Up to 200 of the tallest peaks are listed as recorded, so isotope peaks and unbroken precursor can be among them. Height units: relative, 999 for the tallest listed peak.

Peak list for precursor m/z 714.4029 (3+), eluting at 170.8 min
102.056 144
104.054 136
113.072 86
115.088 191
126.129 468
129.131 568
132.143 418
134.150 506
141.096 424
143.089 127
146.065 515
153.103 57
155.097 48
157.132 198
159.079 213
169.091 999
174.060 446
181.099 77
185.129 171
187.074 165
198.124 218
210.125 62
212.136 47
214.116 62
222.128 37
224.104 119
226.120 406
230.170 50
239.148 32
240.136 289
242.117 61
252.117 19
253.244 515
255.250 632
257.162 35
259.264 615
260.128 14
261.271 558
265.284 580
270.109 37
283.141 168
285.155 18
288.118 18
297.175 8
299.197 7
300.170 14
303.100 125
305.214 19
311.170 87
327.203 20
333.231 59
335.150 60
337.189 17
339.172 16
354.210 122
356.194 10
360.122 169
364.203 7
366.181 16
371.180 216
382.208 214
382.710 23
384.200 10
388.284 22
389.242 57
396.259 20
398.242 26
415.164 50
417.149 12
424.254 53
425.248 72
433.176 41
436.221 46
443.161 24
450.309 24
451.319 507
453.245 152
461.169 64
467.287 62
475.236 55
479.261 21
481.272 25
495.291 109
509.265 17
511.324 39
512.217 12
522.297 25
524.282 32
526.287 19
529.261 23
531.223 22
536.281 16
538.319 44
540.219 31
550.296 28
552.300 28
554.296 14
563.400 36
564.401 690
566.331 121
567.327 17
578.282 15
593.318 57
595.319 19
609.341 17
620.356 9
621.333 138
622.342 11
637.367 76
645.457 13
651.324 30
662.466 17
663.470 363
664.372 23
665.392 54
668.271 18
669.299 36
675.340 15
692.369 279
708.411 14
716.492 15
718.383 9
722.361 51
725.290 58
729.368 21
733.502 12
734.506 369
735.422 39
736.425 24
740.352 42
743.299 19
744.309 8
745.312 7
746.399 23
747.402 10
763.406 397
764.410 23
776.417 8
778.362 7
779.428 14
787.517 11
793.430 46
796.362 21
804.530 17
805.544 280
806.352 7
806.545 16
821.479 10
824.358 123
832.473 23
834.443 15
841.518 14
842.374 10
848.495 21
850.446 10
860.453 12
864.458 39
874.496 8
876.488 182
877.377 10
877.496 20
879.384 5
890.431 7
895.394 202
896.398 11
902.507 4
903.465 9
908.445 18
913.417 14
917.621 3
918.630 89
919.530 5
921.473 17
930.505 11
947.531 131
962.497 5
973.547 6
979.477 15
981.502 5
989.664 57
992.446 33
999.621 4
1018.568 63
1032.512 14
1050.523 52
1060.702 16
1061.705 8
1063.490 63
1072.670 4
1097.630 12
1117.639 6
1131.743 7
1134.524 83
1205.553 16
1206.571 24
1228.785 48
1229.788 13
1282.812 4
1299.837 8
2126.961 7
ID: (ac)-MEGTPQGVAPAAALAAVLK(tmtpro) (firm, 99%)
PTMs: acetylation on the N-terminus and a TMTpro tag on K19; Calculated monoisotopic mass: 2140.1887 Da; Explained intensity: 41%; Bond coverage: 16 of 18; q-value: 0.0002; Source protein: Deoxyhypusine synthase (Dhps, G3HCV7); Organism: Cricetulus griseus; Observed mass: 2140.187 Da
Fragment ions: 102.056 = immonium E; 104.054 = immonium M; 126.129 = tag reporter; 129.131 = tag reporter; 132.143 = tag reporter; 134.150 = tag reporter; 146.065 = a1; 174.060 = b1; 214.116 = internal-AAA; 270.109 = internal-EGT-H2O; 283.141 = internal-PQG; 285.155 = internal-QGV; 288.118 = internal-EGT; 303.100 = b2; 305.214 = tag ion; 311.170 = internal-APAA; 327.203 = internal-AAAL; 356.194 = internal-QGVA; 360.122 = b3; 382.208 = internal-PQGV; 424.254 = internal-PAAAL; 433.176 = a4; 443.161 = b4-H2O; 451.319 = y1; 453.245 = internal-PQGVA; 461.169 = b4; 495.291 = internal-PAAALA; 550.296 = internal-PQGVAP; 564.401 = y2; 645.457 = y3-H2O; 663.470 = y3; 668.271 = b6-H2O; 716.492 = y4-H2O; 725.290 = b7-H2O; 734.506 = y4; 743.299 = b7; 744.309 = b7 M+1; 745.312 = b7 M+2; 805.544 = y5; 806.545 = y5 M+1; 824.358 = b8-H2O; 842.374 = b8; 895.394 = b9-H2O; 896.398 = b9-H2O M+1; 918.630 = y6; 989.664 = y7; 992.446 = b10-H2O; 1060.702 = y8; 1061.705 = y8 M+1; 1063.490 = b11-H2O; 1131.743 = y9; 1134.524 = b12-H2O; 1205.553 = b13-H2O; 1228.785 = y10; 1229.788 = y10 M+1; 1282.812 = y11-NH3; 1299.837 = y11

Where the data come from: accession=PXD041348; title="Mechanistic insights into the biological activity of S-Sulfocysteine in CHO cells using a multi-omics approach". The sample was sourced from Cricetulus griseus. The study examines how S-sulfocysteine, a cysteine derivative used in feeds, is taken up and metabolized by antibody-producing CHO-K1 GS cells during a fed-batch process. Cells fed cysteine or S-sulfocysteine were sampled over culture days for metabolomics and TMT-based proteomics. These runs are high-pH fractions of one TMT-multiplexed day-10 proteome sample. Sample conditions: run type: fraction series; strain: CHO-K1 GS; material: cells; extract: tryptic peptides, high pH reversed-phase fraction; fraction: fraction 3. Digested with trypsin. MS instrument: timsTOF Pro.